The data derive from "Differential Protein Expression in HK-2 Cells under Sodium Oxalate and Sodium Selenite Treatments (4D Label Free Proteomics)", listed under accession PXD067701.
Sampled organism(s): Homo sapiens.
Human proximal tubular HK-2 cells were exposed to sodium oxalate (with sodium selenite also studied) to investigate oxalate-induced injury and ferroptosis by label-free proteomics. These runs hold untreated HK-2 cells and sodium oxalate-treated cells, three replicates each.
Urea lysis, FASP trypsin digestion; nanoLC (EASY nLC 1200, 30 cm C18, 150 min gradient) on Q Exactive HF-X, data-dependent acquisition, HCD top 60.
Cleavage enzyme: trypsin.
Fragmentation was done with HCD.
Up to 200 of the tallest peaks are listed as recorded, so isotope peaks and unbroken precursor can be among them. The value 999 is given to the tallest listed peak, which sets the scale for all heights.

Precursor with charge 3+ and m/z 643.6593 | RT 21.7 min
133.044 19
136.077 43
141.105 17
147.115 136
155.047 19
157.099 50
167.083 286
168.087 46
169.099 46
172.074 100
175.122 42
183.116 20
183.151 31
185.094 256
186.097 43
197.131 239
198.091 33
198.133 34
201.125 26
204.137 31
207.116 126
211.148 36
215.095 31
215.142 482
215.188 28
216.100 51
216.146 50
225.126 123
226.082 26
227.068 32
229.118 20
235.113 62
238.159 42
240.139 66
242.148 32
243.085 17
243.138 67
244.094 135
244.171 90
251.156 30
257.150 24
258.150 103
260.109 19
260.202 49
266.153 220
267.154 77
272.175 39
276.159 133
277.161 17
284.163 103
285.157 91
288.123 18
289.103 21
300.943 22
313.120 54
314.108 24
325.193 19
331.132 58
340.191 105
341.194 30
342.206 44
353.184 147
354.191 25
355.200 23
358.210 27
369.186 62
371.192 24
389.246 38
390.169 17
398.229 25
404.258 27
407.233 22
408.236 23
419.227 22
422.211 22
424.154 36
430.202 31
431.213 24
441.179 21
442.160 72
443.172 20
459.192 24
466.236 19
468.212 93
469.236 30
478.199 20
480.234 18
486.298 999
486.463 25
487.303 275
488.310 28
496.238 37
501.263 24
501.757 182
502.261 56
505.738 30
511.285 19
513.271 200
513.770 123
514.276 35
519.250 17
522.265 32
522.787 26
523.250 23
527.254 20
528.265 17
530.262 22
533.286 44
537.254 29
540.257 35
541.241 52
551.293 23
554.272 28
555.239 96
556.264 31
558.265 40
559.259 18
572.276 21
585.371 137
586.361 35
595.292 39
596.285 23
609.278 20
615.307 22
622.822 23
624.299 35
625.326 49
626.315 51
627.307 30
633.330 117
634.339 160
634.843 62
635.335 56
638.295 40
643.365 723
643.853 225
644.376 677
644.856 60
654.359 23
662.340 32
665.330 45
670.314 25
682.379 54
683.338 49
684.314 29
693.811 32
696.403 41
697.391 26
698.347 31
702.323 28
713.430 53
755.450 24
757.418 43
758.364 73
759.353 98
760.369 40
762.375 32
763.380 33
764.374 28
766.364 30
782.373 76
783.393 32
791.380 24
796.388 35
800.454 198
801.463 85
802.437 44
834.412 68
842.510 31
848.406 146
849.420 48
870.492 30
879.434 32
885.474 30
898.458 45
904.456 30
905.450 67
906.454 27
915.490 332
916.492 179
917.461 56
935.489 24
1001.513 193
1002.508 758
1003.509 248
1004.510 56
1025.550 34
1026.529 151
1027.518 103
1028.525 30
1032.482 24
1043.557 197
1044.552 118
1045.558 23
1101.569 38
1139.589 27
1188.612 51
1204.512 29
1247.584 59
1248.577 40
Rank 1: GNLLHFPSSQGEEEKEK
Reliability: 0.90
Chemical formula: C83H129N23O30 | Calculated monoisotopic mass: 1927.9276 Da | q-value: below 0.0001 | Protein: TP53-binding protein 1 (TP53BP1, Q12888) | Protein positions: 1060-1076 | Taxon: Homo sapiens | Precursor neutral mass: 1927.956 Da
Fragment annotation: 147.115 is y1 | 276.159 is y2 | 404.258 is y3 | 533.286 is y4 | 662.340 is y5 | 791.380 is y6 | 848.406 is y7 | 1247.584 is y11 | 624.299 is y11++ | 766.364 is y13++ | 879.434 is y15++ | 172.074 is b2 | 285.157 is b3 | 682.379 is b6 | 258.150 is y2-H2O | 523.250 is y9-H2O++ | 155.047 is b2-NH3 | 665.330 is b6-NH3 | 849.420 is b8-NH3 | 935.489 is b9-H2O | 277.161 is y2 M+1 | 1248.577 is y11 M+1